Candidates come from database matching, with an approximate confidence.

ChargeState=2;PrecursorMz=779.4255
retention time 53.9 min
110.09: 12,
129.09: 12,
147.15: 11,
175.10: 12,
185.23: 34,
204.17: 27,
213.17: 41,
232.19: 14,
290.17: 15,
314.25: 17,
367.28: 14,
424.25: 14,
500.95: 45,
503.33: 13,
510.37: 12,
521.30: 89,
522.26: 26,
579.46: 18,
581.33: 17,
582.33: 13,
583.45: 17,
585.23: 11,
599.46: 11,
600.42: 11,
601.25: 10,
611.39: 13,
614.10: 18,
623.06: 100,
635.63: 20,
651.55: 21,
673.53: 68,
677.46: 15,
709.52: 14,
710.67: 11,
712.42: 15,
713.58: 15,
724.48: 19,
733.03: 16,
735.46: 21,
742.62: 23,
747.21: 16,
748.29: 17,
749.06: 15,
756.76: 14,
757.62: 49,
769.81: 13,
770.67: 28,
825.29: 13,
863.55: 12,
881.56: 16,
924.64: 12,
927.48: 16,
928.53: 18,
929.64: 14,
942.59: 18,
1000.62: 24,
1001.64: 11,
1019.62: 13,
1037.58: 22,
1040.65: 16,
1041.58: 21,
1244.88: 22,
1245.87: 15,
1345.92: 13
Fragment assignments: Imm-H at 110.09; y1-H2O at 129.09; y1 at 147.15; a2 at 185.23; y2 at 204.17; b2 at 213.17; b3 at 314.25; y3 at 367.28; y4 at 424.25; y9^2 at 500.95; y5-H2O at 503.33; y5 at 521.30; y5 iso1 at 522.26; y11^2 at 623.06; y12^2 at 673.53; b6-H2O at 677.46; y7 at 735.46; parent-H2O^2 at 770.67; y8 at 863.55; b8 at 924.64; y9 at 1000.62; y9 iso1 at 1001.64; b9-H2O at 1019.62; b9 at 1037.58
Sequence: VITPFHQTLPGYGK, very strong
Modifications: none
Elemental formula: C74H112N18O19
Precursor error: +0.9 ppm
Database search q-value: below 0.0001
Source protein: Inner membrane complex protein 24 (TGME49_258470, A0A125YLP9)
Residues: 149-162
Species: Toxoplasma gondii
Observed mass: 1556.836 Da
Residues whose order the peaks leave open: V1-I2, P4-F5

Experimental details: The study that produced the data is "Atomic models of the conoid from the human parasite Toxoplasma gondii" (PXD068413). Origin (species): Toxoplasma gondii. enzyme=trypsin. Spectra from Orbitrap Eclipse. MS2 resolution: low (0.5 m/z tolerance).